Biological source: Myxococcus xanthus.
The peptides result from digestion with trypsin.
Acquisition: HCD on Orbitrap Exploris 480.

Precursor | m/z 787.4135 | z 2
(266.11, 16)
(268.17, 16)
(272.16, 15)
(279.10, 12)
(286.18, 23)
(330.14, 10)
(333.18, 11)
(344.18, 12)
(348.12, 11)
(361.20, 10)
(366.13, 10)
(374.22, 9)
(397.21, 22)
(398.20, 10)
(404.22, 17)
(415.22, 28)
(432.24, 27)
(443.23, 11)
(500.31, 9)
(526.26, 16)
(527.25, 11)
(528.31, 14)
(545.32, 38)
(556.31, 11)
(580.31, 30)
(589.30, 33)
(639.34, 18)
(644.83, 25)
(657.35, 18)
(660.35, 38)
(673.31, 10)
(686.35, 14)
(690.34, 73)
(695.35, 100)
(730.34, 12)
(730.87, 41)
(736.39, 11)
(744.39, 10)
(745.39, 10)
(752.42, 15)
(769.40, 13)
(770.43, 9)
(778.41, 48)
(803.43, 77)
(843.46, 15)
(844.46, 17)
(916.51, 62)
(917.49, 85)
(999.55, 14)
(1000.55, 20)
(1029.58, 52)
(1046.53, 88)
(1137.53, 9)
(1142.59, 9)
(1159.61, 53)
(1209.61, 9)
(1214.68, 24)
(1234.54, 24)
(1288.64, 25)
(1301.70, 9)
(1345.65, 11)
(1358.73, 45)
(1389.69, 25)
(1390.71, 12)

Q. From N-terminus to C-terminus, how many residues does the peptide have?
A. Peptide length = 13 residues.

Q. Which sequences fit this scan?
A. LATELEEKDIAWR
P(correct): 99%

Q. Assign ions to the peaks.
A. [(361.20, "y2 +WR"), (432.24, "y3 +A"), (545.32, "y4 +I"), (660.35, "y5 +D"), (917.49, "y7 +EK"), (1046.53, "y8 +E"), (1159.61, "y9 +L"), (580.31, "y9++"), (1288.64, "y10 +E"), (644.83, "y10++"), (1389.69, "y11 +T"), (695.35, "y11++"), (730.87, "y12++ +A"), (286.18, "b3 +LAT"), (415.22, "b4 +E"), (528.31, "b5 +L"), (657.35, "b6 +E"), (1142.59, "b10"), (770.43, "y6-H2O"), (686.35, "y11-H2O++"), (268.17, "b3-H2O"), (397.21, "b4-H2O"), (639.34, "b6-H2O"), (500.31, "a5"), (778.41, "precursor-H2O++"), (344.18, "internal-TEL")]
Probably mixed in: TLGSGQLLITGQAEGK [z=2] - y3 333.18, y4 404.22, y6 589.30, y7 690.34, y8 803.43, y9 916.51, y12 1214.68, y13 1301.70, y14 1358.73